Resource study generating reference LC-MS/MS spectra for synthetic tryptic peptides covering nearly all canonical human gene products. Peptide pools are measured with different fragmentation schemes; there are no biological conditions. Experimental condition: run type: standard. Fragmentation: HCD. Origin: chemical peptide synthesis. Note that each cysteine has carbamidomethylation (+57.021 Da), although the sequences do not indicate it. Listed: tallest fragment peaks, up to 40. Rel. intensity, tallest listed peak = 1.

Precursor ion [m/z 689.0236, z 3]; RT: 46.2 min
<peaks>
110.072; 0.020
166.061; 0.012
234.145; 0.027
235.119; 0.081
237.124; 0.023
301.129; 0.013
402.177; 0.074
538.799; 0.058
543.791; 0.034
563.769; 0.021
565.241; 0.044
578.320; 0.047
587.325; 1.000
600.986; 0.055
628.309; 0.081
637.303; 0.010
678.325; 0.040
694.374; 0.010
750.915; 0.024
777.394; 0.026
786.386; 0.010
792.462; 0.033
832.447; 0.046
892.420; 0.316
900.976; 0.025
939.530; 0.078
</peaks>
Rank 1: TYHYLVDPHFAQVFLSK, probability 0.99
PTMs: none; Molecular formula: C100H141N23O25; Theoretical neutral mass: 2064.0469 Da; Mass error: +1.0 ppm; Explained intensity: 94%; Cleavages seen: 11 of 16; Measured neutral mass: 2064.049 Da
Fragment annotation:
234.15  y2
792.46  y7
939.53  y8
538.80  y9(2+)
587.33  y10(2+)
694.37  y12(2+)
750.92  y13(2+)
832.45  y14(2+)
900.98  y15(2+)
600.99  y15(3+)
402.18  b3
565.24  b4
678.33  b5
777.39  b6
892.42  b7
563.77  b9(2+)
637.30  b10(2+)
786.39  b13(2+)
578.32  y10-18(2+)
237.12  a2
235.12  internal PH
301.13  internal YH
110.07  imm. H